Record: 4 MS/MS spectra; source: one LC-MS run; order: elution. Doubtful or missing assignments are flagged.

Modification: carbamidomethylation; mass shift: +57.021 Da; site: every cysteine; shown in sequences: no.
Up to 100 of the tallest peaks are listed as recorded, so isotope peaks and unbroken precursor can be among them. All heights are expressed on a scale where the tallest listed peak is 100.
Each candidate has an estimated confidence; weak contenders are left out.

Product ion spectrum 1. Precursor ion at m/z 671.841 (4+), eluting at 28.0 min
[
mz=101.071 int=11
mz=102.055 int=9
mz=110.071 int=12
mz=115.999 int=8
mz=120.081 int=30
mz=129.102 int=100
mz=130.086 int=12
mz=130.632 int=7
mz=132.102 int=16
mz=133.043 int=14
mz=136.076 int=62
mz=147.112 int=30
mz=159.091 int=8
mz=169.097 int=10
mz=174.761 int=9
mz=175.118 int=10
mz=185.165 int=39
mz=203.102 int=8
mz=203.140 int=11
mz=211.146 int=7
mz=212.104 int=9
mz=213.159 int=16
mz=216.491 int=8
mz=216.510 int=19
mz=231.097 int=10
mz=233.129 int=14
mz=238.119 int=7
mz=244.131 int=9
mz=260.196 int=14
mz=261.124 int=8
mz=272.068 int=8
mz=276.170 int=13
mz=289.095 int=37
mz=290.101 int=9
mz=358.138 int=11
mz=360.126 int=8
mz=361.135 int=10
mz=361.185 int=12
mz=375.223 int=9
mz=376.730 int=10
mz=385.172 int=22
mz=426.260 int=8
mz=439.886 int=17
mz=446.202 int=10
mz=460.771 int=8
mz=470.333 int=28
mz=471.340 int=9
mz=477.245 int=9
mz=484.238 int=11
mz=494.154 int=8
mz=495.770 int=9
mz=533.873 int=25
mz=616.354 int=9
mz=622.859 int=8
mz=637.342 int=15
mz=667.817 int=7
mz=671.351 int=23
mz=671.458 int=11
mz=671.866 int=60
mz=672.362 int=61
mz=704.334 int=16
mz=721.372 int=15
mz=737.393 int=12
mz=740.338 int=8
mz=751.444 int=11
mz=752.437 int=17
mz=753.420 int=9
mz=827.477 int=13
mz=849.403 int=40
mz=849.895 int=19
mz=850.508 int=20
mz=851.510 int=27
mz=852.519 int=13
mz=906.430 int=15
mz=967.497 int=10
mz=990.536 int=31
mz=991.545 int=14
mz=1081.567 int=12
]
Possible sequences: {"FKPAYNPYTEPSAEVYGYHPLLK": 0.90}
Intensity explained: 38%; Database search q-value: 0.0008; Protein match: phenylalanine--tRNA ligase (H312_00853, A0A059F3A1); Residues: 424-446; Neutral mass: 2683.335 Da
Identified fragments:
y1-H2O	129.102
imm. Y	136.076
y8	990.536
imm. F	120.081
y1	147.112
y4	470.333
int EPSA	385.172
b6-NH3	704.334
b6	721.372
y8 13C	991.545
y2	260.196
y7	827.477
b2	276.170
y13++	737.393
b6++	361.185
y1-NH3	130.086
imm. H	110.071
int PSAEV	484.238
int PAYN	446.202
imm. E	102.055
y8++	495.770
y6-NH3	753.420
y4 13C	471.340

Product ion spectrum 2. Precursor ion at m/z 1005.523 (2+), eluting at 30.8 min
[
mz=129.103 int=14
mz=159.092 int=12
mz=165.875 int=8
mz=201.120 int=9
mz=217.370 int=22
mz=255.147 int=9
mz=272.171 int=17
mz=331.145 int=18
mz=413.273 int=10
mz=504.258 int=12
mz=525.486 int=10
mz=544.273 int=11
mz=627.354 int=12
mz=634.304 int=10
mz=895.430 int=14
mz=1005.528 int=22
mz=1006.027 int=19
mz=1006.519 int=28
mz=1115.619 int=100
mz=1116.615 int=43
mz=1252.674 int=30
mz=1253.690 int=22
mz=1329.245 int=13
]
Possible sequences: {"VACIGAWHPANVLYSVPR": 0.60, "anything else": 0.40}
Neutral mass: 2009.031 Da
Identified fragments:
y10	1115.619
y10 13C	1116.615
y11	1252.674
b3	331.145
y2	272.171
b8	895.430
imm. W	159.092
y2-NH3	255.147

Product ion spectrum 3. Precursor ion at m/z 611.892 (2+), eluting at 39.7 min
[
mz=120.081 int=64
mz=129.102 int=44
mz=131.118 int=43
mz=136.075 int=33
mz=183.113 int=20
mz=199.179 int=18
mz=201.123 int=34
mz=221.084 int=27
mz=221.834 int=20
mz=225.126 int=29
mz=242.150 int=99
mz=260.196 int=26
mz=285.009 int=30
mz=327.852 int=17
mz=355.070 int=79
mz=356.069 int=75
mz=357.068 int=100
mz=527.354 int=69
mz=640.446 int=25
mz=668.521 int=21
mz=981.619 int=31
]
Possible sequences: {"IQLLDLPGIIK": 0.90}
Intensity explained: 30%; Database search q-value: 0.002; Protein match: OBG-type G domain-containing protein (H312_02181, A0A059EZC9); Residues: 111-121; Neutral mass: 1221.769 Da
Identified fragments:
b2	242.150
y5	527.354
y1-H2O	129.102
b2-NH3	225.126
y2	260.196

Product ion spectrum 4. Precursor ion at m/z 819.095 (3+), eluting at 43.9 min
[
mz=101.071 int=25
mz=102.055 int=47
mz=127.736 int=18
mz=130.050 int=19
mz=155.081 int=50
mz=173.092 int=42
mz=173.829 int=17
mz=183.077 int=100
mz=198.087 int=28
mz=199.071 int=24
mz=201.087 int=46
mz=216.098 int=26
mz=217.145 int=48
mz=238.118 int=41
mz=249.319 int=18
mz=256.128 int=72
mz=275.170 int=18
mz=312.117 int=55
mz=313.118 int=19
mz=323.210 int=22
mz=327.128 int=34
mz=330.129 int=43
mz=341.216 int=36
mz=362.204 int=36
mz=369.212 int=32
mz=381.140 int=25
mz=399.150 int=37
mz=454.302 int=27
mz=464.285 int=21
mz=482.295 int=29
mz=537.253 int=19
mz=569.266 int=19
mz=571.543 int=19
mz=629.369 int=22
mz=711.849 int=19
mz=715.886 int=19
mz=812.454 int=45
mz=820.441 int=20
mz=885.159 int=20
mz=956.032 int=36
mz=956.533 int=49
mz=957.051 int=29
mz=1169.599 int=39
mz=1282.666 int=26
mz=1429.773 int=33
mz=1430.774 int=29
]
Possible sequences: {"EAESQPGTILFIDEIHTVLSAGK": 0.90}
Intensity explained: 65%; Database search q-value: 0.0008; Protein match: ATP-dependent chaperone ClpB (H312_02736, A0A059EY66); Residues: 248-270; Neutral mass: 2454.263 Da
Identified fragments:
b2-H2O	183.077
int PGT	256.128
b3-H2O	312.117
int PG	155.081
y18++ 13C	956.533
a1	102.055
b2	201.087
y8	812.454
b3	330.129
a2	173.092
int PGT-H2O	238.118
y11	1169.599
b4-H2O	399.150
y18++	956.032
y4	362.204
y13	1429.773
int PGTI	369.212
y13 13C	1430.774
int PGTIL	482.295
int SQ-H2O	198.087
int SQ	216.098
imm. Q	101.071
b3-H2O 13C	313.118
y3	275.170

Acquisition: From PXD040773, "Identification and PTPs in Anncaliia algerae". Taxon: Anncaliia algerae. Sample conditions: material: purified polar tubes from germinated spores; extract: total extract: 2.5% SDS with 100 mM DTT. Digest: trypsin. MS2 spectra: HCD, acquired on Q Exactive HF.